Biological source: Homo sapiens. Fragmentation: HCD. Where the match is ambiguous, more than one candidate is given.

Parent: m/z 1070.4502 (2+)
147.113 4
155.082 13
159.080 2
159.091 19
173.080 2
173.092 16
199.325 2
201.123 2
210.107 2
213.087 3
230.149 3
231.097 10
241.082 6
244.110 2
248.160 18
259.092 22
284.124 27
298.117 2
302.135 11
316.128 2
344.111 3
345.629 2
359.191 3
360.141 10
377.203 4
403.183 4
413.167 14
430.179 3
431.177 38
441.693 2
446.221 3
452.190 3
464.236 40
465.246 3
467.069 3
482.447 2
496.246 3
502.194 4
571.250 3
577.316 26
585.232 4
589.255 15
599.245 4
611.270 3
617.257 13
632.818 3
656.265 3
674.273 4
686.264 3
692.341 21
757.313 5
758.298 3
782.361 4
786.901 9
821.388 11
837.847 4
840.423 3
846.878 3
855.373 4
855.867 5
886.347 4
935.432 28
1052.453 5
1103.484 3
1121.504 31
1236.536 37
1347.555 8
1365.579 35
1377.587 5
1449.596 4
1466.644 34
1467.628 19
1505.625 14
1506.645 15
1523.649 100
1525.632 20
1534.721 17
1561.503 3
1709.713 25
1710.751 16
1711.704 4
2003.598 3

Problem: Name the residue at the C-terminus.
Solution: Lysine (K)

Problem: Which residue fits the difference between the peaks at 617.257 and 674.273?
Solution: With a residue mass of 57.021, glycine (G) matches the gap of 57.016.

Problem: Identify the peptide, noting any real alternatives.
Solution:
- ATEEWGTEDWNEDLSETK, 99%

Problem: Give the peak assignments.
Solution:
m/z 147.113: y1
m/z 155.082: b2-H2O
m/z 159.091: immonium W
m/z 173.092: b2
m/z 201.123: internal-LS
m/z 213.087: internal-TE-H2O
m/z 230.149: y2-H2O
m/z 231.097: internal-TE
m/z 241.082: internal-EE-H2O
m/z 244.110: internal-WG
m/z 248.160: y2
m/z 259.092: internal-EE
m/z 284.124: b3-H2O
m/z 298.117: internal-EW-H2O
m/z 302.135: b3
m/z 316.128: internal-EW
m/z 359.191: y3-H2O
m/z 360.141: internal-TEE
m/z 377.203: y3
m/z 403.183: a4
m/z 413.167: b4-H2O
m/z 431.177: b4
m/z 446.221: y4-H2O
m/z 464.236: y4
m/z 502.194: internal-EEWG
m/z 577.316: y5
m/z 599.245: b5-H2O
m/z 617.257: b5
m/z 656.265: b6-H2O
m/z 674.273: b6
m/z 692.341: y6
m/z 757.313: b7-H2O
m/z 821.388: y7
m/z 855.373: y14 2+
m/z 855.867: y14 2+ M+1
m/z 935.432: y8
m/z 1121.504: y9
m/z 1236.536: y10
m/z 1365.579: y11
m/z 1449.596: y12-NH3
m/z 1505.625: y13-H2O
m/z 1523.649: y13
m/z 1709.713: y14